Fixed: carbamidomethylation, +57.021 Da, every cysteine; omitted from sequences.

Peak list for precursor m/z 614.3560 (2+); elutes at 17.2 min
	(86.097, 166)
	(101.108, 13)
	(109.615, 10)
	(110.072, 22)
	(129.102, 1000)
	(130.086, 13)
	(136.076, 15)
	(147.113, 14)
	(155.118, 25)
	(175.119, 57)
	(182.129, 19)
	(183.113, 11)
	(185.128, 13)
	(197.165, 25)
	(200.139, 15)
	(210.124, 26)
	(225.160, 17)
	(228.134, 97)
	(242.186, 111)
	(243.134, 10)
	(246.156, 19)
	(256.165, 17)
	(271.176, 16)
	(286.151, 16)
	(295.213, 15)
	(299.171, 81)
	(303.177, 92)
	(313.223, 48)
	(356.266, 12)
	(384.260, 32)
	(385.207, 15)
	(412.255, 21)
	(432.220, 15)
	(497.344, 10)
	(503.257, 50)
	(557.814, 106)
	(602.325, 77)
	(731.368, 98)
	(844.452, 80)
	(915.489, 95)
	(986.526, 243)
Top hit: IKAALEVAEQR
Probability correct: 99%
Mods: none | Elemental formula: C53H94N16O17 | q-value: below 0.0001 | Protein: Small ribosomal subunit protein uS4 (rpsD, B6EPU8) | Protein positions: 155-165 | Protein's organism: Aliivibrio salmonicida
Peak assignments: immonium L/I 86.097 | immonium K 101.108 | y1 175.119 | internal AL 185.128 | internal KA 200.139 | b2-17 225.160 | b2 242.186 | internal LE 243.134 | internal AAL 256.165 | internal KAA 271.176 | y2-17 286.151 | b3-18 295.213 | y2 303.177 | b3 313.223 | a4 356.266 | b4 384.260 | internal AALE 385.207 | y3 432.220 | b5 497.344 | y4 503.257 | y10^2 557.814 | y5 602.325 | y6 731.368 | y7 844.452 | y8 915.489 | y9 986.526

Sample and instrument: Sample organism: Aliivibrio salmonicida LFI1238. The proteins underwent trypsin digestion. MS instrument: Q Exactive | fragmentation: HCD.